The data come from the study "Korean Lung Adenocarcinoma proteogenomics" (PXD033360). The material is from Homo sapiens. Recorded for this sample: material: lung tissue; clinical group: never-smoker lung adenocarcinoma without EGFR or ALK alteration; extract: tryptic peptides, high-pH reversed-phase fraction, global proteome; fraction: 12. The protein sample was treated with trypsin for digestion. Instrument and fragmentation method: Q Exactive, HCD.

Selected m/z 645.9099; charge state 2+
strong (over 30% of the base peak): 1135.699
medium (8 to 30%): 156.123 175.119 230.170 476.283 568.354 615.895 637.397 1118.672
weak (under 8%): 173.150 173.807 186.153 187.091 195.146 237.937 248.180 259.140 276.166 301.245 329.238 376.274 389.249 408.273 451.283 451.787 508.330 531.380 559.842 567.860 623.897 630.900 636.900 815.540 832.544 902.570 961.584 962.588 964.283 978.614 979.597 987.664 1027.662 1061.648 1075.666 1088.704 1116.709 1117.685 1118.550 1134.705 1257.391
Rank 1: (tmt)-VK(tmt)ESITR (fairly confident, 95%)
Mods: a TMT 6/10/11-plex tag on the N-terminus and a TMT 6/10/11-plex tag on K2 | Chemical formula: C51[13C]8H105N13[15N]2O16 | Mass error: -1.6 ppm | Backbone bonds with an ion: 5 of 6
Fragment ions: tag ion at 230.170, parent-NH3++ at 637.397, y1 at 175.119, y4 at 476.283, b5++ at 508.330, y6 at 962.588, b1 at 329.238, b3 at 815.540, b4++ at 451.787, parent-H2O++ at 636.900, a6 at 1088.704, b6 at 1116.709, a1 at 301.245, b4 at 902.570, y3 at 389.249, y2 at 276.166, y2-NH3 at 259.140